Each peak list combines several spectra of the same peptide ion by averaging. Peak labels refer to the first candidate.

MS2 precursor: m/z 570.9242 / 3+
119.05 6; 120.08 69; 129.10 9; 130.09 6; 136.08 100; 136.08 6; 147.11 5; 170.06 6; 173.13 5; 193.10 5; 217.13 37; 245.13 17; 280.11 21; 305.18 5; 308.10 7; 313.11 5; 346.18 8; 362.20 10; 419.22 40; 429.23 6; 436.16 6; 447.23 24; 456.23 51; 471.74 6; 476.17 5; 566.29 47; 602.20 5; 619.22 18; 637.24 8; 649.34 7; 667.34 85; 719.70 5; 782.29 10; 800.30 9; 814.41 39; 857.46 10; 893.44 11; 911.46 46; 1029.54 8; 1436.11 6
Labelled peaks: 147.11 = y1 +K; 305.18 = y3 +GT; 362.20 = y4 +G; 419.22 = y5 +G; 566.29 = y6 +F; 667.34 = y7 +T; 814.41 = y8 +F; 911.46 = y9 +P; 456.23 = y9^2; 308.10 = b2 +C[Carbamidomethyl]F; 436.16 = b3 +Q; 637.24 = b6 +GSG; 800.30 = b7 +Y; 129.10 = y1-H2O; 130.09 = y1-NH3; 649.34 = y7-H2O; 893.44 = y9-H2O; 447.23 = y9-H2O^2; 619.22 = b6-H2O; 782.29 = b7-H2O; 280.11 = a2; 217.13 = PF-CO internal; 245.13 = PF internal; 346.18 = PFT internal; 120.08 = immonium F; 136.08 = immonium Y
Sequences that fit:
1) C[Carbamidomethyl]FQGSGYPFTFGGGTK	99%
Calculated monoisotopic mass: 1709.7508 Da | Intensity explained: 89% | Order taken from the database: C1-F2, G4-G6, G14-T15

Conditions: Fragmented by HCD.